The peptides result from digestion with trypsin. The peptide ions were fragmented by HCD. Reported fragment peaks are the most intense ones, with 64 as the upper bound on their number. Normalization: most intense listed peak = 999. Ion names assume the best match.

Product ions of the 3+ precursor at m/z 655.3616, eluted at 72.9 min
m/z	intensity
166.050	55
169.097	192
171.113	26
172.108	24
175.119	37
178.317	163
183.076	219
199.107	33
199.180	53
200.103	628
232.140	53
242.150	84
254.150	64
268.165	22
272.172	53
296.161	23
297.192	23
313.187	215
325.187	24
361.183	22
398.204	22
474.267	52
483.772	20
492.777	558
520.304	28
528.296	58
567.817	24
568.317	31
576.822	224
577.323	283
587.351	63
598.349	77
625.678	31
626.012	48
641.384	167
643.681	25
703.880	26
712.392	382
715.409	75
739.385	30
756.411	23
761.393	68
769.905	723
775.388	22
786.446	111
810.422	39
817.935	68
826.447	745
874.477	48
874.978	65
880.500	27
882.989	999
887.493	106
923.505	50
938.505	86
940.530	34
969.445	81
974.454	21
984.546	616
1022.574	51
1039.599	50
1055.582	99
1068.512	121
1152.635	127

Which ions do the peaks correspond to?
175.119 = y1 +R; 272.172 = y2 +P; 641.384 = y5 +VNR; 756.411 = y6 +D; 940.530 = y8 +LA; 1039.599 = y9 +V; 520.304 = y9++; 598.349 = y11++ +GV; 712.392 = y13++ +NN; 769.905 = y14++ +D; 826.447 = y15++ +I; 882.989 = y16++ +L; 200.103 = b2 +AQ; 313.187 = b3 +L; 739.385 = y6-NH3; 810.422 = y7-NH3; 923.505 = y8-NH3; 1022.574 = y9-NH3; 703.880 = y13-NH3++; 761.393 = y14-NH3++; 817.935 = y15-NH3++; 874.477 = y16-NH3++; 938.505 = y17-NH3++; 183.076 = b2-NH3; 296.161 = b3-NH3; 172.108 = a2; 242.150 = internal QL; 874.978 = y16-NH3++ M+1

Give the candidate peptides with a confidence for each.
AQLIDNNGVVLADVNRPR, near certain, 99%

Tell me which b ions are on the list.
b2 and b3.

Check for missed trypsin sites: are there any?
Zero.

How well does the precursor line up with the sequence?
Error in ppm: +1.6 (calculated m/z 655.3606).